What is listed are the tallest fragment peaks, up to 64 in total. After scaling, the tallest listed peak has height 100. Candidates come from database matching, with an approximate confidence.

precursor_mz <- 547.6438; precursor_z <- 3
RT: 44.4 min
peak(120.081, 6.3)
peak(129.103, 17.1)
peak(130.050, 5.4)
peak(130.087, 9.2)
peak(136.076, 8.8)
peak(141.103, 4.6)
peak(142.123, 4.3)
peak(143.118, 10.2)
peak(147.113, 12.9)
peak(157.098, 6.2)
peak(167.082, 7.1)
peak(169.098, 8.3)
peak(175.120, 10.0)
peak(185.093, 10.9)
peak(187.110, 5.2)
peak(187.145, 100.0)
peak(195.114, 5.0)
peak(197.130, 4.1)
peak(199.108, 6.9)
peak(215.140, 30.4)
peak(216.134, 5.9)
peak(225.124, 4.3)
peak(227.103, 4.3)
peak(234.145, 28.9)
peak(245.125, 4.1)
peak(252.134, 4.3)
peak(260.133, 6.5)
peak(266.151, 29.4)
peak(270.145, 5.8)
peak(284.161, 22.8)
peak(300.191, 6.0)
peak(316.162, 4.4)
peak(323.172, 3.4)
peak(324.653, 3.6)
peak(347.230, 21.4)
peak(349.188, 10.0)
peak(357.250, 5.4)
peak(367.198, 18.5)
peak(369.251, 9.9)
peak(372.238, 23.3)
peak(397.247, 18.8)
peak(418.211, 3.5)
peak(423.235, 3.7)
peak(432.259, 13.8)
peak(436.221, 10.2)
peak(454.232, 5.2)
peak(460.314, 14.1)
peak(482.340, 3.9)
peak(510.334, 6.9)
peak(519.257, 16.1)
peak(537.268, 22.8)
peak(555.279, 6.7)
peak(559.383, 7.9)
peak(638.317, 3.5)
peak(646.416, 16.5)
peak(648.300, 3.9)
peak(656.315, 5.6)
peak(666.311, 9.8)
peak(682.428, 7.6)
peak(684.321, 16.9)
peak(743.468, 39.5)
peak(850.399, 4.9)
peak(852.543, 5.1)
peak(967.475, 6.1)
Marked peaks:
147.113: y1
234.145: y2
347.230: y3
460.314: y4
559.383: y5
646.416: y6
743.468: y7
372.238: y7^2
215.140: b2
129.103: y1-H2O
130.087: y1-NH3
216.134: y2-H2O
197.130: b2-H2O
187.145: a2
141.103: int PA-CO
157.098: int PS-CO
167.082: int PS-H2O
169.098: int PA
185.093: int PS
187.110: int SV
195.114: int PP
199.108: int EP-CO
227.103: int EP
252.134: int PAT-H2O
266.151: int PPA
270.145: int PAT
284.161: int PSV
300.191: int SVI
367.198: int PPAT
397.247: int PSVI
454.232: int PPATS
555.279: int PPATST
Likeliest peptide: TLPPATSTEPSVILSK
Certainty: 99%
Chemical formula: C73H125N17O25 | Precursor mass error: +3.8 ppm | Backbone bonds with an ion: 8 of 15 | Protein's organism: Homo sapiens | Observed mass: 1639.910 Da

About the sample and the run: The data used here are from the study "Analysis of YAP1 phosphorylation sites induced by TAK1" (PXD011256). The sample was obtained from Homo sapiens. Recorded for this sample: strain: HEK293T; material: cells; genotype: Flag-YAP with HA-TAK1 overexpression; extract: anti-Flag immunoprecipitate (YAP). The peptides result from digestion with trypsin. Instrument and fragmentation method: LTQ Orbitrap Elite, HCD.